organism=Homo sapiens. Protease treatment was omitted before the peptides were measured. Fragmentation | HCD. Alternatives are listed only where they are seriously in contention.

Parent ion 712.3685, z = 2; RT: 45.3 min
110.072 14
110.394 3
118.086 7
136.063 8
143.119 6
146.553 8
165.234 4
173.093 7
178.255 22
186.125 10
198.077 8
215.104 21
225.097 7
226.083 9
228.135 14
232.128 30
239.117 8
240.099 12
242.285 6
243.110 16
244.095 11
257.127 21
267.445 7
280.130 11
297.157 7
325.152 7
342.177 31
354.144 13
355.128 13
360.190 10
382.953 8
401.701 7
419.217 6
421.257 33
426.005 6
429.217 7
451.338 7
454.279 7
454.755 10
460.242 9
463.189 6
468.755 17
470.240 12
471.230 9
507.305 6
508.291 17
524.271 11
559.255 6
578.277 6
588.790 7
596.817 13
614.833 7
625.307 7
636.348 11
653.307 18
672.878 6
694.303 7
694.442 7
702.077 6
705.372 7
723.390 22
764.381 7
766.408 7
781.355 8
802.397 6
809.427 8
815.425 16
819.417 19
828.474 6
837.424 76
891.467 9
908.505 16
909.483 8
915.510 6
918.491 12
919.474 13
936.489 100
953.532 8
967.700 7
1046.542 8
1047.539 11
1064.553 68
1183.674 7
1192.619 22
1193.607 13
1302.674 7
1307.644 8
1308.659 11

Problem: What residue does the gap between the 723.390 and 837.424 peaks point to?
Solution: For a gap of 114.034, the match is asparagine (N), with residue mass 114.043.

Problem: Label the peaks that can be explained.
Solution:
imm. H	110.072
y1	118.086
a2	143.119
y2-NH3	215.104
int HS	225.097
int VQ	228.135
y2	232.128
int QN	243.110
int QQ	257.127
y3-H2O	342.177
y3	360.190
b8++	419.217
b4	421.257
b9-NH3++	460.242
b9++	468.755
y4-H2O	470.240
y4-NH3	471.230
b5	508.291
b10-NH3++	524.271
b11++	596.817
b6	636.348
b7-H2O	705.372
b7	723.390
a8	809.427
b8-H2O	819.417
b8	837.424
a9	908.505
b9-H2O	918.491
b9-NH3	919.474
b9	936.489
b10-H2O	1046.542
b10-NH3	1047.539
b10	1064.553
b11	1192.619

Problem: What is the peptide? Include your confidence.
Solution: GLIHSQSNVQQNV (0.99)